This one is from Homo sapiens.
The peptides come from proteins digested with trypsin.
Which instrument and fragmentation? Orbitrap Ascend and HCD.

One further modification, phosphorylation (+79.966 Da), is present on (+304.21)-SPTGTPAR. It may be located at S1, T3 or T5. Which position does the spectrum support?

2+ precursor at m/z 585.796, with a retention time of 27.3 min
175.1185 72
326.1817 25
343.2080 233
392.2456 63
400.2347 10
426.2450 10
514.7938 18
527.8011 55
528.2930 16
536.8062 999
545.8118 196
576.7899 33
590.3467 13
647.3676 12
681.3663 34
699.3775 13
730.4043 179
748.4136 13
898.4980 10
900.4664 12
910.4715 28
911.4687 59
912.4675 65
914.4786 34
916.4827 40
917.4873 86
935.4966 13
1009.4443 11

ion(s): b3+ at 590.3467 and b4+ at 647.3676 | fits: T5 | does not fit: T3. Judged by b1+ at 392.2456, b3+ at 590.3467 and b4+ at 647.3676, the fit is to T5 and not to S1. The modification is located at T5, i.e. (+304.21)-SPTGT(+79.97)PAR.

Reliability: 0.99
Interpreted peaks:
| m/z | ion |
|---|---|
| 175.1185 | y1+ |
| 326.1817 | y3-NH3+ |
| 343.2080 | y3+ |
| 392.2456 | b1+ |
| 426.2450 | y4-H3PO4+ |
| 536.8062 | precursor-H3PO4++ |
| 576.7899 | precursor-H2O++ |
| 590.3467 | b3+ |
| 647.3676 | b4+ |
| 681.3663 | y7-H3PO4+ |
| 730.4043 | b5-H3PO4+ |
| 898.4980 | b7-H3PO4+ |